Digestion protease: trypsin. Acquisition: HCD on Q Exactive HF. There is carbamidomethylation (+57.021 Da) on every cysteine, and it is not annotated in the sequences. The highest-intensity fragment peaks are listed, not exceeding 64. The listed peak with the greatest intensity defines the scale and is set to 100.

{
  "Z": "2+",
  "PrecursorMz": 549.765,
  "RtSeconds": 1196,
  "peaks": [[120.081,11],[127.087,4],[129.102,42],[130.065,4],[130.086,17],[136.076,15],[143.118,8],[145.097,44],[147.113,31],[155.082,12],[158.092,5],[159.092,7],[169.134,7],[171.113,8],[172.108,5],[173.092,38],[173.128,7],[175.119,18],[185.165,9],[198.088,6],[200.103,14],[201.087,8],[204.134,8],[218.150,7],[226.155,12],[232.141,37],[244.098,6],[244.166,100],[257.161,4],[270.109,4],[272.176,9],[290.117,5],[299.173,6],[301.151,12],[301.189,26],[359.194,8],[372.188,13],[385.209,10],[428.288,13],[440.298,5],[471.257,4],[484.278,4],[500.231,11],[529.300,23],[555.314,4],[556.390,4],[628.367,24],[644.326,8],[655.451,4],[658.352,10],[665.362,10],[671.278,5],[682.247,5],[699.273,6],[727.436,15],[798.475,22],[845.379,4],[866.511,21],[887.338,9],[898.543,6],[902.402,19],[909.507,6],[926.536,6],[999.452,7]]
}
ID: VPGDENWPGK
Reliability: very strong, 99%
Mods: none
Monoisotopic mass: 1097.5142 Da
Share of listed intensity explained: 23%
Backbone bonds with an ion: 6 of 9
Measured neutral mass: 1097.515 Da
Residues the ladder does not order: D4-W7
Annotation: 129.102 y1-H2O, 130.086 y1-NH3, 147.113 y1, 159.092 imm. W, 169.134 a2, 204.134 y2, 226.155 a3, 301.189 y3, 500.231 y9++, 845.379 y7, 902.402 y8, 999.452 y9